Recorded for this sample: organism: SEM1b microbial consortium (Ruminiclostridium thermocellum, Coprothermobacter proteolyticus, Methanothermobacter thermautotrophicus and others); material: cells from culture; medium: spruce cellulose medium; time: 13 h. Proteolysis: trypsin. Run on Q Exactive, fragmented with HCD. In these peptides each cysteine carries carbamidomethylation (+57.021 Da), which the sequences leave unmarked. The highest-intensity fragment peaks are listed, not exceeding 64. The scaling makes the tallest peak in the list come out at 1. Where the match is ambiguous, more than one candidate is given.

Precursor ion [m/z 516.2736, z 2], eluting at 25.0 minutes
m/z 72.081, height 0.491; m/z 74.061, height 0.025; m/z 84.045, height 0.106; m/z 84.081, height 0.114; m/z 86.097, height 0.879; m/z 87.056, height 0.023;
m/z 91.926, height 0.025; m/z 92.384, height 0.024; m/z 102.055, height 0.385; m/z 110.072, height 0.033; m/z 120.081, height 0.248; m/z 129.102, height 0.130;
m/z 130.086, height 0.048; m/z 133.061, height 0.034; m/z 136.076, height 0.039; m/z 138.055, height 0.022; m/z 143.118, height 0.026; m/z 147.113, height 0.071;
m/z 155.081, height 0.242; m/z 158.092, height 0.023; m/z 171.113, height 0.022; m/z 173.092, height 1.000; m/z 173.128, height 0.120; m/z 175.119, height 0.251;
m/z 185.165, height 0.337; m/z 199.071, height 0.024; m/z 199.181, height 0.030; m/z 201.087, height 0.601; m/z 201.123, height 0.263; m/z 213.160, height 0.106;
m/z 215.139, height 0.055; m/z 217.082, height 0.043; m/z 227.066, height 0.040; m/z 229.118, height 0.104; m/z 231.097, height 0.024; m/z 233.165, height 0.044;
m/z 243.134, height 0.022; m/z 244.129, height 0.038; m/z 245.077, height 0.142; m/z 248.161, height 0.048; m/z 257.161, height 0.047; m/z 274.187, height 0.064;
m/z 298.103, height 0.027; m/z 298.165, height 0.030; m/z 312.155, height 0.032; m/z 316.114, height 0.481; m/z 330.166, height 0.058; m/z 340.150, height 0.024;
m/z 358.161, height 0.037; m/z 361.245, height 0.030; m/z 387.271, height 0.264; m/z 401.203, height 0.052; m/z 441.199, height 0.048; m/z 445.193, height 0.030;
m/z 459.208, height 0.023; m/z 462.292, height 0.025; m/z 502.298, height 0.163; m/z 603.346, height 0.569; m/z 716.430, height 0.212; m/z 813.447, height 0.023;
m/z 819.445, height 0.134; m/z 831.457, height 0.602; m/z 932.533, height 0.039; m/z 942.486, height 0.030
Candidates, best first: {"AEDITDLVR": 0.99}
Molecular formula: C43H74N12O17
Calculated mass: 1030.5295 Da
Mass error: +3.1 ppm
Measured neutral mass: 1030.533 Da
Order taken from the database: A1-E2
Labelled peaks:
173.092 a(2)
86.097 imm. L/I
831.457 y(7)
201.087 b(2)
603.346 y(5)
72.081 imm. V
316.114 b(3)
102.055 imm. E
387.271 y(3)
201.123 int DI-CO
175.119 y(1)
716.430 y(6)
502.298 y(4)
245.077 int ED
84.045 imm. E-H2O
229.118 int DI
274.187 y(2)
330.166 int DIT
215.139 int IT
257.161 y(2)-NH3
217.082 int TD
227.066 int ED-H2O
358.161 int EDI
312.155 int DIT-H2O
942.486 y(8)-H2O
445.193 int DITD
298.103 b(3)-H2O
74.061 imm. T
340.150 int EDI-H2O
199.071 int TD-H2O
813.447 y(7)-H2O
158.092 y(1)-NH3
459.208 int EDIT
Further peaks fit a co-eluting peptide: VLDELTLTK (2+), giving y(1) 147.113, b(2) 213.160, y(2) 248.161, y(3) 361.245, y(4) 462.292, y(7) 819.445, y(8) 932.533